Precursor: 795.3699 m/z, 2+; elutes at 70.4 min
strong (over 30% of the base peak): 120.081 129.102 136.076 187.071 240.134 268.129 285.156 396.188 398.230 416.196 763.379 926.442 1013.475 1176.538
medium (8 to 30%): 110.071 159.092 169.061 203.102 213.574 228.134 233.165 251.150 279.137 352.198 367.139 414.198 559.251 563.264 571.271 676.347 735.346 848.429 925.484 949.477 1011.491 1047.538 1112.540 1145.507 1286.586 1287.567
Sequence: EGVQYSYSLFHLM(ox) (confident)
Formula: C73H104N16O22S
Monoisotopic mass: 1588.7232 Da
Precursor mass error: +1.3 ppm
Intensity explained: 71%
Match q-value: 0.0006
Organism: Homo sapiens
Residues the ladder does not order: E1-G2, V3-Q4, L12-M13
Peak assignments:
y(8)+: 1013.475
y(9)+: 1176.538
immonium F: 120.081
y(3)+: 416.196
b(3)-H2O+: 268.129
immonium Y: 136.076
y(6)+: 763.379
y(7)+: 926.442
b(4)-H2O+: 396.188
b(2)+: 187.071
int GVQ: 285.156
immonium H: 110.071
y(4)+: 563.264
int VQ: 228.134
y(8)-CH4SO+: 949.477
y(10)-H2O+: 1286.586
b(4)+: 414.198
y(2)+: 279.137
int HL: 251.150
b(5)-H2O+: 559.251
y(5)+: 676.347
y(10)-NH3+: 1287.567
b(2)-H2O+: 169.061
y(9)-CH4SO+: 1112.540
y(3)-CH4SO+: 352.198

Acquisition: The study covers Homo sapiens and Human immunodeficiency virus 1. The study examines how HLA-C*12:02-restricted CD8+ T cells select an HIV-1 Pol escape mutant (PolV472A) and how KIR2DL2+ NK cells recognise cells infected with it. HLA class I immunopeptidomes were profiled from CD4.221-C*12:02 cells infected with wild-type NL4-3 or the PolV472A mutant virus, each sample split into odd and even HPLC fraction pools. Sample conditions: strain: CD4.221-C*12:02; material: B lymphoblastoid cells; treatment: HIV-1 NL4-3 PolV472A infection; genotype: virus Pol V472A mutant; time: 3 days post infection; extract: HLA class I peptides (W6/32 immunoprecipitation); fraction: even fraction pool. The peptides were not produced by a protease digestion step. Spectra from Q Exactive HF.